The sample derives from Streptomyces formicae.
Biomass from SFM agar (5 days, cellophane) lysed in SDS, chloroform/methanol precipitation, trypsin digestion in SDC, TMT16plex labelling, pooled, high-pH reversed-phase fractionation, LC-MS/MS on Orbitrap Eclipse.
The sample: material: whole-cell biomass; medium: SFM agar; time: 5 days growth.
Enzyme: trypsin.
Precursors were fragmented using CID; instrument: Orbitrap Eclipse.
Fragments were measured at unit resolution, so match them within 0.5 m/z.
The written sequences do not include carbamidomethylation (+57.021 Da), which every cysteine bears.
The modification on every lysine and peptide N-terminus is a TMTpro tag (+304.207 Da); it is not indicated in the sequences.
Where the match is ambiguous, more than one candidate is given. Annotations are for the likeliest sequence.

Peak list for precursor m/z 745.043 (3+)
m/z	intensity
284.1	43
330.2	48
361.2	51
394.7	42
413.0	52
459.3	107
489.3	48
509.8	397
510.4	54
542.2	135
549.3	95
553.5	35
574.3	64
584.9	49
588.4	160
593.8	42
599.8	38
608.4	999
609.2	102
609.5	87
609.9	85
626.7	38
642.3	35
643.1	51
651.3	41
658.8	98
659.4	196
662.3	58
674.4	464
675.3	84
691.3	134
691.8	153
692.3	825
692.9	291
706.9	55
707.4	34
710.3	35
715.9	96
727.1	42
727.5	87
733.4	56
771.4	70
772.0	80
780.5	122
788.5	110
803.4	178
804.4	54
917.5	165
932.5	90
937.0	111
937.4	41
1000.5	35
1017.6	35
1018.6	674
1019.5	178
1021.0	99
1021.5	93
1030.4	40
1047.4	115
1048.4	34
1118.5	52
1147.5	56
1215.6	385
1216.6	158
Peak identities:
mz,ion
361.2,y3 +SVR
674.4,y6 +PDT
803.4,y7 +E
932.5,y8 +E
1047.4,y9 +D
1118.5,y10 +A
1215.6,y11 +P
608.4,y11^2+
658.8,y12^2+ +T
489.3,b2 +LA
588.4,b3 +V
659.4,b4 +A
788.5,b5 +E
917.5,b6 +E
459.3,b6^2+
1018.6,b7 +T
509.8,b7^2+
593.8,b9^2+ +PA
651.3,b10^2+ +D
715.9,b11^2+ +E
780.5,b12^2+ +E
937.0,b15^2+ +PDT
1000.5,b7-18
584.9,b9-18^2+
706.9,b11-18^2+
1021.0,b17-18^2+
675.3,y6 M+1
804.4,y7 M+1
1019.5,b7 M+1
1048.4,y9 M+1
1216.6,y11 M+1
Best hit: LAVAEETPADEEPDTSVR, 99%
Formula: C88[13C]7H154N22[15N]2O37; Calculated mass: 2232.1082 Da; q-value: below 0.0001; Protein match: Chromosome partition protein Smc (smc, A0A291QGT7); Position in protein: 758-775; Organism: Streptomyces formicae; Observed mass: 2232.107 Da